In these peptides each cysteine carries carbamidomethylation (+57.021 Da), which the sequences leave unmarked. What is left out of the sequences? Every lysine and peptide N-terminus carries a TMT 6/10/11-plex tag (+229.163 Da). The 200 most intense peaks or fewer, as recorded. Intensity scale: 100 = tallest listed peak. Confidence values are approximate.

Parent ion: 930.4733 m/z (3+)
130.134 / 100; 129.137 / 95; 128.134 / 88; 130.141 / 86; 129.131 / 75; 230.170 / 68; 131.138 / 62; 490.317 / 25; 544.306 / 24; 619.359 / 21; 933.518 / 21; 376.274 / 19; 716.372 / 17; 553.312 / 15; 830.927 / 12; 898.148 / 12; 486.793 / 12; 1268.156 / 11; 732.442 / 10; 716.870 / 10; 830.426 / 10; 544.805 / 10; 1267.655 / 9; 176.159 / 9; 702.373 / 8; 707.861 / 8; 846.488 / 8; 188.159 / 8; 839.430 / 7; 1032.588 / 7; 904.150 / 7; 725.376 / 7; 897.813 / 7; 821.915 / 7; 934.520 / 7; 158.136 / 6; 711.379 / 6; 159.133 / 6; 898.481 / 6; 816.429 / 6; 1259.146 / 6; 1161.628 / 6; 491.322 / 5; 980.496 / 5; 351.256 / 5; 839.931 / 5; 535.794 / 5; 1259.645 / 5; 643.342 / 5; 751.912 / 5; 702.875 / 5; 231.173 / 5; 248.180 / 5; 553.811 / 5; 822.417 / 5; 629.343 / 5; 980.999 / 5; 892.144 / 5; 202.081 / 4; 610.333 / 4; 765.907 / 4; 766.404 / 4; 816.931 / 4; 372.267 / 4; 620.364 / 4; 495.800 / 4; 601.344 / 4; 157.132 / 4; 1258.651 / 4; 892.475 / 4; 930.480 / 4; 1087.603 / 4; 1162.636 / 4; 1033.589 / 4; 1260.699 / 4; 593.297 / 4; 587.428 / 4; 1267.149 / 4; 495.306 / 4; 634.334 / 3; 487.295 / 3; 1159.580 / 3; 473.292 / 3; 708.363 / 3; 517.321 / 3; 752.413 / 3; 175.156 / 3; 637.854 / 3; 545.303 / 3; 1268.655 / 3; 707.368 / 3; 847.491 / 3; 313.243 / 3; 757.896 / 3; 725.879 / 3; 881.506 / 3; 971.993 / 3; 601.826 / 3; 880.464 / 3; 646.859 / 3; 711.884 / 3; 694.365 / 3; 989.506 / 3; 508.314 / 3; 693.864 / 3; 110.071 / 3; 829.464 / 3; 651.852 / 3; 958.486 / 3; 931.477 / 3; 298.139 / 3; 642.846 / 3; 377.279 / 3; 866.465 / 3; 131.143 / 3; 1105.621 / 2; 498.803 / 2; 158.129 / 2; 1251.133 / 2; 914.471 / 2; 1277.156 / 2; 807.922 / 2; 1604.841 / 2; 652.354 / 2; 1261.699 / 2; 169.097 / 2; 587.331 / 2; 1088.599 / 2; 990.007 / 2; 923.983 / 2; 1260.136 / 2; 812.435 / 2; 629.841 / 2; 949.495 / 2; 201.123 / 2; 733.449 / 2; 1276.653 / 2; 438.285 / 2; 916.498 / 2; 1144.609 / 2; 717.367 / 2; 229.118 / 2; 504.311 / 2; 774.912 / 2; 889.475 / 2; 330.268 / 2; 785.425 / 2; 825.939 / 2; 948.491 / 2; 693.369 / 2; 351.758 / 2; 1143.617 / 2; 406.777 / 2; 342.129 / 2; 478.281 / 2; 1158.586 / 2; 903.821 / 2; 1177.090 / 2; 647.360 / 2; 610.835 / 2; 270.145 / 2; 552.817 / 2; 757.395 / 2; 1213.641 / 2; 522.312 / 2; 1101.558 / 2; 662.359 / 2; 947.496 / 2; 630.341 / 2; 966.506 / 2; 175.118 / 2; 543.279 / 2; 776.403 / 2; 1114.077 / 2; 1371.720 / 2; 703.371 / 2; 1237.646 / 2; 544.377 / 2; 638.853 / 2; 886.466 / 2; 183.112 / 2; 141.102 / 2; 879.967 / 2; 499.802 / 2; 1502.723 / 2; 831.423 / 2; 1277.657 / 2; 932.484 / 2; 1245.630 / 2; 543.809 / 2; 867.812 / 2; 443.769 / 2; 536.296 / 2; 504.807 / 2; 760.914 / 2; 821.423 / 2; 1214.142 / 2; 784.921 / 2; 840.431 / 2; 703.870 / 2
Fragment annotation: 128.134 [reporter], 129.131 [reporter], 129.137 [reporter], 130.134 [reporter], 130.141 [reporter], 131.138 [reporter], 131.143 [reporter], 201.123 [int(EV-28)], 202.081 [int(SN)], 229.118 [int(EV)], 230.170 [tag ion], 231.173 [tag ion isotope], 372.267 [b2^2], 376.274 [y1], 377.279 [y1 isotope], 443.769 [b3-17^2], 473.292 [y2-17], 486.793 [b4-18^2], 487.295 [b4-18^2 isotope], 490.317 [y2], 491.322 [y2 isotope], 495.800 [b4^2], 544.306 [b5-18^2], 544.805 [b5-18^2 isotope], 545.303 [b5-18^2 2nd isotope], 553.312 [b5^2], 553.811 [b5^2 isotope], 587.428 [b1], 601.344 [y3-18], 610.333 [b6^2], 610.835 [b6^2 isotope], 619.359 [y3], 620.364 [y3 isotope], 651.852 [b7-98^2], 652.354 [b7-98^2 isotope], 716.372 [b8-98^2], 716.870 [b8-98^2 isotope], 717.367 [b8-98^2 2nd isotope], 732.442 [y4], 733.449 [y4 isotope], 765.907 [b9-98^2], 766.404 [b9-98^2 isotope], 829.464 [y5-17], 830.426 [b10-98^2], 830.927 [b10-98^2 isotope], 831.423 [b10-98^2 2nd isotope], 846.488 [y5], 847.491 [y5 isotope], 879.967 [b11-98^2], 880.464 [b11-98^2 isotope], 897.813 [p-98^3], 898.148 [p-98^3 isotope], 898.481 [p-98^3 2nd isotope], 916.498 [y6-17], 933.518 [y6], 934.520 [y6 isotope], 980.496 [b13-98^2], 980.999 [b13-98^2 isotope], 1032.588 [y7], 1033.589 [y7 isotope], 1087.603 [b5-18], 1088.599 [b5-18 isotope], 1101.558 [b15-98^2], 1105.621 [b5], 1143.617 [y8-18], 1144.609 [y8-17], 1158.586 [b16-98^2], 1161.628 [y8], 1162.636 [y8 isotope], 1260.699 [y9], 1261.699 [y9 isotope], 1371.720 [y10-18]
What it could be:
* KRCSDNT[Phospho]EVEVSNLENK, probability 75%
* KRCS[Phospho]DNTEVEVSNLENK, probability 20%
From protein: Anillin (ANLN, Q9NQW6); Organism: Homo sapiens

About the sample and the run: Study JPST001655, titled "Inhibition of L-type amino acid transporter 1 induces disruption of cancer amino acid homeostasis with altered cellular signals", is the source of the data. The sample originates from Homo sapiens. Conditions of this sample: material: biliary tract cancer cells; strain: KKU-213; time: 30 min; extract: Fe(III)-IMAC phosphopeptide enrichment. Digestion: trypsin. The peptides were measured on Q Exactive.